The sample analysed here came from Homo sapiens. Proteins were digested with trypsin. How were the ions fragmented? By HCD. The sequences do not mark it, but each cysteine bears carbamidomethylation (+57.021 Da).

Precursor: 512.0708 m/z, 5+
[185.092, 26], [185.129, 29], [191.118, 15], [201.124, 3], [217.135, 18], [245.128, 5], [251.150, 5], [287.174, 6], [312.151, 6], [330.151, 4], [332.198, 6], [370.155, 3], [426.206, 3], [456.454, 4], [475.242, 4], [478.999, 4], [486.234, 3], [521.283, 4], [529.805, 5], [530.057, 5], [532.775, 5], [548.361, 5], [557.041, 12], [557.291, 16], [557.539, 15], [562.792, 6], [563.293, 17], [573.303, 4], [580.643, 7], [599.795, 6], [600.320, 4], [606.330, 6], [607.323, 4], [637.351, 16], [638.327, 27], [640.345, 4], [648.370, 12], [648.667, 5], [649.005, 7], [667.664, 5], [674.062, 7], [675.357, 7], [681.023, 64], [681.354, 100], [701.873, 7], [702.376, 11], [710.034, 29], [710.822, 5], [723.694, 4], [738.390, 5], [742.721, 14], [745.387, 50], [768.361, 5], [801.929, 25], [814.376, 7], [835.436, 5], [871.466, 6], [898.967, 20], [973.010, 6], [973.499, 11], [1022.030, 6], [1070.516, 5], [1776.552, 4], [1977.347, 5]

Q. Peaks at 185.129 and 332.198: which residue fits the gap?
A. A gap of 147.069 fits phenylalanine (F), residue mass 147.068.

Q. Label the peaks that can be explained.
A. 185.129: b2; 332.198: b3; 486.234: internal PSPFG; 580.643: y14^3; 600.320: y9-NH3^2; 637.351: y10^2; 648.667: y16^3; 649.005: y16^3+i; 681.023: y17^3; 681.354: y17^3+i; 701.873: y11^2; 702.376: y11^2+i; 710.034: y18^3; 745.387: y12^2; 801.929: y13^2; 898.967: y15^2

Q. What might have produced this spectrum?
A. LAFPSPFGHLSEGFSHSRWLRK (0.99)

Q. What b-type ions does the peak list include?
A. b2 and b3.

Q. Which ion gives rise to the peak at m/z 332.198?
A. The m/z 332.198 peak is b3, meaning the first 3 residues (LAF), charge 1+.